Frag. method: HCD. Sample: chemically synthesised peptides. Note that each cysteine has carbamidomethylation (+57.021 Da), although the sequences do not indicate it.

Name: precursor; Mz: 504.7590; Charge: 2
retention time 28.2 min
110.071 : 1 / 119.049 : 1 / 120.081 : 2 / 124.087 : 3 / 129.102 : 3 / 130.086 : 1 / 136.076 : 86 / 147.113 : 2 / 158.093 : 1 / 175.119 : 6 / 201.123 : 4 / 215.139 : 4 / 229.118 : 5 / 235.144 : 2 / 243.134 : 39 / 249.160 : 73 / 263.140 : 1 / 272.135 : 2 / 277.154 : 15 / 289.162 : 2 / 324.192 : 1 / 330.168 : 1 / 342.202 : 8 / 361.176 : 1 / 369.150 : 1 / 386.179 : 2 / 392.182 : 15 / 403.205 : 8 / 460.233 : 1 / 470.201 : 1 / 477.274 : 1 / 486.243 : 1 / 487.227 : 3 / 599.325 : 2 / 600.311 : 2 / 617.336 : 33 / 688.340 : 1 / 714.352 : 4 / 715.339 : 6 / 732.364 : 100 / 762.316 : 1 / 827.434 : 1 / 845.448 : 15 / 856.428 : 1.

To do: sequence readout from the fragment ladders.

With m/z 504.7590 and charge 2+, the precursor has a neutral mass of 1007.503 Da.

y series | from C-terminus | start H2O + H+ (19.018):
y1 175.119: +156.101 = R
y2 289.162: +114.043 = N
y3 403.205: +114.043 = N
y5 617.336: +214.131 = a gap that could be L/I + T
y6 732.364: +115.028 = D
y7 845.448: +113.084 = L/I
Beyond the last y ion, up to the whole peptide (MH+): 163.06 = Y

b-ion ladder, read starting at the N-terminus, from a single proton (1.007):
b2 277.154: +276.147 = a gap that could be L/I + Y
b3 392.182: +115.028 = D

So far the sequence reads YLD(214.131 Da)NNR, with masses in place of the unread parts. Each L may be isoleucine.

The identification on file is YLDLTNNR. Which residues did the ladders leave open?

LT weighs 214.132, for the gap of 214.131.
Whole peptide: calculated 1007.504 Da, measured 1007.503.

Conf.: almost certain, 99%
Identified fragments: imm Y 136.08, y1-17 158.09, y1 175.12, int. LD-28 201.12, int. LT 215.14, int. LD 229.12, a2 249.16, y2-17 272.14, b2 277.15, y2 289.16, int. DLT 330.17, int. LDL 342.20, y3-17 386.18, b3 392.18, y3 403.21, y4-18 486.24, y4-17 487.23, y5-18 599.33, y5-17 600.31, y5 617.34, y6-18 714.35, y6-17 715.34, y6 732.36, y7-18 827.43, y7 845.45